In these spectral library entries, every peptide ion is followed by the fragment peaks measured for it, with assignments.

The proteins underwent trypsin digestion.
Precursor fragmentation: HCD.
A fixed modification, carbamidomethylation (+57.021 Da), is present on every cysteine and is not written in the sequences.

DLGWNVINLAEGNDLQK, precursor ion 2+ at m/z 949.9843
```
#1 mz[147.113]=7 [y1+]
#2 mz[159.092]=74 [imm. W]
#3 mz[201.123]=30 [a2+]
#4 mz[214.119]=12 [internal NV]
#5 mz[216.113]=22 [internal GW-CO]
#6 mz[228.135]=5 [internal IN]
#7 mz[229.118]=15 [b2+]
#8 mz[244.108]=22 [internal GW]
#9 mz[257.161]=9 [y2-H2O+]
#10 mz[258.145]=10 [a3+]
#11 mz[275.171]=14 [y2+]
#12 mz[284.104]=7
#13 mz[286.139]=23 [b3+]
#14 mz[301.130]=16 [internal WN]
#15 mz[327.202]=4 [internal NVI]
#16 mz[357.191]=3 [internal LGW]
#17 mz[358.151]=27 [internal GWN]
#18 mz[388.255]=14 [y3+]
#19 mz[398.130]=4
#20 mz[400.194]=11
#21 mz[426.215]=8
#22 mz[428.215]=4 [internal NLAE]
#23 mz[444.223]=16 [a4+]
#24 mz[457.220]=18 [internal GWNV]
#25 mz[471.232]=7 [internal LGWN]
#26 mz[472.221]=19 [b4+]
#27 mz[482.226]=4
#28 mz[487.179]=4
#29 mz[503.281]=14 [y4+]
#30 mz[511.214]=4
#31 mz[525.285]=12
#32 mz[541.240]=15
#33 mz[553.285]=7
#34 mz[568.255]=8 [b5-H2O+]
#35 mz[569.237]=19 [b5-NH3+]
#36 mz[570.308]=4
#37 mz[586.260]=17 [b5+]
#38 mz[600.270]=4
#39 mz[617.325]=9 [y5+]
#40 mz[640.309]=13
#41 mz[657.331]=4 [a6+]
#42 mz[667.322]=9 [b6-H2O+]
#43 mz[668.304]=19 [b6-NH3+]
#44 mz[674.346]=63 [y6+]
#45 mz[685.329]=53 [b6+]
#46 mz[781.393]=4 [b7-NH3+]
#47 mz[785.380]=14 [y7-H2O+]
#48 mz[798.416]=8 [b7+]
#49 mz[799.408]=9
#50 mz[803.390]=45 [y7+]
#51 mz[827.393]=11
#52 mz[857.410]=3
#53 mz[874.426]=80 [y8+]
#54 mz[941.974]=4
#55 mz[987.512]=37 [y9+]
#56 mz[1025.544]=4 [b9+]
#57 mz[1084.513]=14
#58 mz[1085.529]=5
#59 mz[1101.552]=91 [y10+]
#60 mz[1197.612]=16 [y11-NH3+]
#61 mz[1214.638]=100 [y11+]
#62 mz[1225.624]=4 [b11+]
#63 mz[1313.708]=32 [y12+]
#64 mz[1427.745]=42 [y13+]
```
How sure: 99%